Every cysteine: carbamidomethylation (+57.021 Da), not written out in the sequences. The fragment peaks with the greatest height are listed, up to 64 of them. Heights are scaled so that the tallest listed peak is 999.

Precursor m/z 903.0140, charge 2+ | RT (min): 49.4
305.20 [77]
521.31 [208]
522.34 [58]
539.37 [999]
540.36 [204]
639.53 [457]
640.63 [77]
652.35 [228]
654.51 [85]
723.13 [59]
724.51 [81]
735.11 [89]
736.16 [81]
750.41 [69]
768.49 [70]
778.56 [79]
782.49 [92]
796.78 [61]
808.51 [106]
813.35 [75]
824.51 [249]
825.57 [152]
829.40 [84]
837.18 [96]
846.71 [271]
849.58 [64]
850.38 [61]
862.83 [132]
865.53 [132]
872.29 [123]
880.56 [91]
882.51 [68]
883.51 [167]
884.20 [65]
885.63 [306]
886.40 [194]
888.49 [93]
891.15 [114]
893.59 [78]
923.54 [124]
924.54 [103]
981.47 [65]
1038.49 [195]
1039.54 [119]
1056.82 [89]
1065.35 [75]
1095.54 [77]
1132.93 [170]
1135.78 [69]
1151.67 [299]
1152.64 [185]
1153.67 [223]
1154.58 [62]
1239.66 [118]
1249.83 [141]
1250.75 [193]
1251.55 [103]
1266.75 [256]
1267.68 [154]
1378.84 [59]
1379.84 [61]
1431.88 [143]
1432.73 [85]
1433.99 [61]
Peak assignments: 305.20 y3+, 539.37 y5+, 652.35 y6+, 824.51 y8+, 923.54 y9+, 1038.49 y10+, 1151.67 y11+, 1250.75 y12+, 1378.84 y13+, 782.49 y15++, 846.71 y16++, 654.51 b6+, 882.51 b8+, 981.47 b9+, 1153.67 b11+, 1266.75 b12+, 521.31 y5-H2O+, 1431.88 y14-H2O+, 750.41 b7-NH3+, 865.53 b8-NH3+, 1135.78 b11-H2O+, 540.36 y5+ isotope, 825.57 y8+ isotope, 1039.54 y10+ isotope, 1152.64 y11+ isotope, 1154.58 b11+ isotope, 1251.55 y12+ isotope, 1267.68 b12+ isotope, 1379.84 y13+ isotope, 1432.73 y14-H2O+ isotope
Leading candidate: LQNAQVIDVTAIPHTGK
Estimated confidence: very high, 99%
Lower-ranked matches: n/a
Mods: none
Theoretical neutral mass: 1803.9843 Da
Matched intensity: 58%
Backbone bonds with an ion: 11 of 16
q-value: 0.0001
Neutral mass: 1804.013 Da
Order taken from the database: N3-A4, T10-A11, P13-H14, T15-K17

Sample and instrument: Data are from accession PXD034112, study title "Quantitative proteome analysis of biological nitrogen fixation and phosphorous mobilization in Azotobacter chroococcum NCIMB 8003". Label-free quantitative proteomics of the free-living diazotroph Azotobacter chroococcum grown under nitrogen-fixing (diazotrophic) and/or phosphorus-mobilizing conditions. Cells were sampled at matched growth and consumption rates to compare proteome changes between conditions. The dataset was later reanalysed to test how statistical methods affect functional enrichment. Experimental condition: organism: Azotobacter chroococcum; strain: NCIMB 8003; material: cells. Protease for the digest: trypsin. Fragmentation was carried out by CID, with Orbitrap Fusion as the instrument. Fragment tolerance: 0.5 m/z.